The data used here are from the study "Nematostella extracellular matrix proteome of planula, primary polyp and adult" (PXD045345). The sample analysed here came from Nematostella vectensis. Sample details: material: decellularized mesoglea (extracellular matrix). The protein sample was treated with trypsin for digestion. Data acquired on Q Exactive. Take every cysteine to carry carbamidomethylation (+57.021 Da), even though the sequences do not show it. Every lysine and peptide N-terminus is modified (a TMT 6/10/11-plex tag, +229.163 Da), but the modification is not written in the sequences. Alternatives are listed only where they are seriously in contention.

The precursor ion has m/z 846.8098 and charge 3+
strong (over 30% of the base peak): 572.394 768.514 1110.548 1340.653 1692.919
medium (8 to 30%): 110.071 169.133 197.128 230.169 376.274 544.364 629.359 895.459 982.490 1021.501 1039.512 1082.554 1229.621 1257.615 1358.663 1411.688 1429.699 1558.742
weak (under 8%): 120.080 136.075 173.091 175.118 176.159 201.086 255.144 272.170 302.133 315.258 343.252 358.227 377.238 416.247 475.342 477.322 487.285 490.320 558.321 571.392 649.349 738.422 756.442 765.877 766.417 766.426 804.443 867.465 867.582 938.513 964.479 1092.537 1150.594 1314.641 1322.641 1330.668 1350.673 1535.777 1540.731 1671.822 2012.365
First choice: WAAAHESGAFTAEIVPVPVK (confidence 99%)
Mods: only the fixed ones | Precursor mass error: +1.1 ppm | Intensity explained: 83% | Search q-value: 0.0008 | Stretches of unproven order: P16-V17
Ion assignments: immonium H = 110.071, immonium F = 120.080, internal-VP-CO = 169.133, internal-TA = 173.091, internal-VP = 197.128, internal-AE = 201.086, cleaved tag = 230.169, internal-TAE = 302.133, y1 = 376.274, b1 = 416.247, y2 = 475.342, b2 = 487.285, b3 = 558.321, y3 = 572.394, b4 = 629.359, a5 = 738.422, b5 = 766.417, y5 = 768.514, a6 = 867.465, y6 = 867.582, b6 = 895.459, b7-H2O = 964.479, b7 = 982.490, b8-H2O = 1021.501, b8 = 1039.512, a9 = 1082.554, b9-H2O = 1092.537, b9 = 1110.548, a10 = 1229.621, b10 = 1257.615, a11 = 1330.668, b11-H2O = 1340.653, b11 = 1358.663, b12-H2O = 1411.688, b12 = 1429.699, b13-H2O = 1540.731, b13 = 1558.742, b14 = 1671.822